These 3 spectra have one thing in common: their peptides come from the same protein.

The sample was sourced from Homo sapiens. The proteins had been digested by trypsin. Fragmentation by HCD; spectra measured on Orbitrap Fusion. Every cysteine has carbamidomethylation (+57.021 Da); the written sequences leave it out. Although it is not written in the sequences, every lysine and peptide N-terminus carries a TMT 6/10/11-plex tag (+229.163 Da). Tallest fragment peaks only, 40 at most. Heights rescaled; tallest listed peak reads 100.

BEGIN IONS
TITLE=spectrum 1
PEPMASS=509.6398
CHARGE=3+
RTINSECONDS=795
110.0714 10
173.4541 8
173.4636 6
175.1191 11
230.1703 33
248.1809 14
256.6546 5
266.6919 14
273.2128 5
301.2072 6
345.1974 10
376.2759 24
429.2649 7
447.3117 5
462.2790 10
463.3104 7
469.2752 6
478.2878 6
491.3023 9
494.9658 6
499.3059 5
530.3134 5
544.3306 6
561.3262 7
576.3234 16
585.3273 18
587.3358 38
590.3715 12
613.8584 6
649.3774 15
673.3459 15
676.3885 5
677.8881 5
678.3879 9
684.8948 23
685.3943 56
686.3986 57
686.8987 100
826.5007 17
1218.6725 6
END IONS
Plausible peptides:
1) AQTGPPRVDK: high
Marked peaks: 230.17 = tag ion; 273.21 = a(1); 301.21 = b(1); 376.28 = y(1); 429.26 = b(2); 462.28 = y(6)-NH3(2+); 469.28 = b(7)(2+); 491.30 = y(2); 499.31 = y(7)(2+); 530.31 = b(3); 576.32 = b(9)(2+); 587.34 = b(4); 590.37 = y(3); 613.86 = y(9)(2+); 826.50 = y(5)-NH3

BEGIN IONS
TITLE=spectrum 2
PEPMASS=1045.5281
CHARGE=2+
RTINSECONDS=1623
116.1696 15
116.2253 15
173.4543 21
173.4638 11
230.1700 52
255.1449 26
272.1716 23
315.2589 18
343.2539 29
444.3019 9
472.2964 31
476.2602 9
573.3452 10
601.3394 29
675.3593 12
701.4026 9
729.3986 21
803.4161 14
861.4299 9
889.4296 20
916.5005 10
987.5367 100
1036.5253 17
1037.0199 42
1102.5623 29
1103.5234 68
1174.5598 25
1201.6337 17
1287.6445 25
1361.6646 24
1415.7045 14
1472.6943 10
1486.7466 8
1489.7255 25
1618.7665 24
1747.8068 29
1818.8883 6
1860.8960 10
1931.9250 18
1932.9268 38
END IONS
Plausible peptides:
1) LEEQCVDALQAQGFPR: high
Marked peaks: 230.17 = tag ion; 255.14 = y(2)-NH3; 272.17 = y(2); 315.26 = a(1); 343.25 = b(1); 444.30 = a(2); 472.30 = b(2); 476.26 = y(4); 573.35 = a(3); 601.34 = b(3); 675.36 = y(6); 701.40 = a(4); 729.40 = b(4); 803.42 = y(7); 861.43 = a(5); 889.43 = b(5); 916.50 = y(8); 987.54 = y(9); 1036.53 = precursor-H2O(2+); 1037.02 = precursor-NH3(2+); 1102.56 = y(10); 1103.52 = b(7); 1174.56 = b(8); 1201.63 = y(11); 1287.64 = b(9); 1361.66 = y(12); 1415.70 = b(10); 1472.69 = y(13)-NH3; 1486.75 = b(11); 1489.73 = y(13); 1618.77 = y(14); 1747.81 = y(15); 1818.89 = b(14)

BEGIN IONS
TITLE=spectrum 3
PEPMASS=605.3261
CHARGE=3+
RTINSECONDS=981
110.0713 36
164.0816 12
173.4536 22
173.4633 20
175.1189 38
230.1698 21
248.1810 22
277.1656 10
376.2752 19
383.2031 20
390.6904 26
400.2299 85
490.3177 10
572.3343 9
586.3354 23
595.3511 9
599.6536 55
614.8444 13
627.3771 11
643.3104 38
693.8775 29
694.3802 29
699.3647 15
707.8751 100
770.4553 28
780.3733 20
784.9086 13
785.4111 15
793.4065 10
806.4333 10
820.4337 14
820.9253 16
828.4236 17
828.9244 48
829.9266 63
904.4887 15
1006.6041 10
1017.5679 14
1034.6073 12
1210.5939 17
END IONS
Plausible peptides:
1) AFRPYGLHGGEPGAR: high
Marked peaks: 110.07 = Imm-H; 175.12 = y(1); 230.17 = tag ion; 383.20 = y(4)-NH3; 390.69 = y(8)(2+); 400.23 = y(4); 586.34 = b(8)(2+); 599.65 = precursor-NH3(3+); 614.84 = b(9)(2+); 643.31 = y(7); 699.36 = b(11)-NH3(2+); 707.88 = b(11)(2+); 780.37 = y(8); 784.91 = b(13)(2+); 785.41 = b(13)(2+) isotope; 820.43 = b(14)(2+); 904.49 = b(6)-NH3; 1006.60 = a(7); 1017.57 = b(7)-NH3; 1034.61 = b(7); 1210.59 = y(12)

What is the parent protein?
5-oxoprolinase (OPLAH, O14841).

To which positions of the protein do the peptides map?
LEEQCVDALQAQGFPR (554-569), AQTGPPRVDK (652-661), AFRPYGLHGGEPGAR (1200-1214).

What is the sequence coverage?
41/1288 residues (3%).